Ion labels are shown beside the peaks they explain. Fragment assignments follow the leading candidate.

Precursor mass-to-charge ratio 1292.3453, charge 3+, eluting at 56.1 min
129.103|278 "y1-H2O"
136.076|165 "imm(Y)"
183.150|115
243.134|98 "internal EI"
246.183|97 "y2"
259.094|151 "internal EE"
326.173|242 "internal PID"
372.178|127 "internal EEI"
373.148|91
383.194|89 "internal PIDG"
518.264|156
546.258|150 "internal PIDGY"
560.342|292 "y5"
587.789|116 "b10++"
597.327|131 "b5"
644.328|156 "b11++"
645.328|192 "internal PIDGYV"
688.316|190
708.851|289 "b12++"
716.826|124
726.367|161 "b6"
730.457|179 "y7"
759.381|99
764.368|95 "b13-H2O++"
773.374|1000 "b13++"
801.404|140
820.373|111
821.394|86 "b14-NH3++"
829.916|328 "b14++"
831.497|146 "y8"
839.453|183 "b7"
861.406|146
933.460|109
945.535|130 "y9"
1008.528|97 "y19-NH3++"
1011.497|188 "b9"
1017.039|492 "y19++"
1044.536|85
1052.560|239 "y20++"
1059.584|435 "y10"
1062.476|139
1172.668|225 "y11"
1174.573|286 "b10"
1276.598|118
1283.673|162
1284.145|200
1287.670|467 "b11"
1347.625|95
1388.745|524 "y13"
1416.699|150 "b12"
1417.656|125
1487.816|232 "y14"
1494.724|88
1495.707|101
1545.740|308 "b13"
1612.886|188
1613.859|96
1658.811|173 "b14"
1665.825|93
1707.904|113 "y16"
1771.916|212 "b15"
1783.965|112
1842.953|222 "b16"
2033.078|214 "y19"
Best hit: KPEEIELGDYIEEIIAPIDGYVTDINNTGITNVVK (prob. 99%)
Modified residues: none | Formula: C173H276N40O60 | Monoisotopic mass: 3873.9775 Da | Mass error: +9.4 ppm | Explained intensity: 77% | Backbone bonds with an ion: 21 of 34 | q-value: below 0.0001 | Protein's organism: Methanococcus maripaludis

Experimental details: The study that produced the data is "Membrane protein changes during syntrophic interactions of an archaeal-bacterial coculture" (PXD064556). Species listed for the study: Nitratidesulfovibrio vulgaris str. Hildenborough and Methanococcus maripaludis S2. Cleaved with trypsin. Which instrument and fragmentation? Orbitrap Exploris 480 and HCD.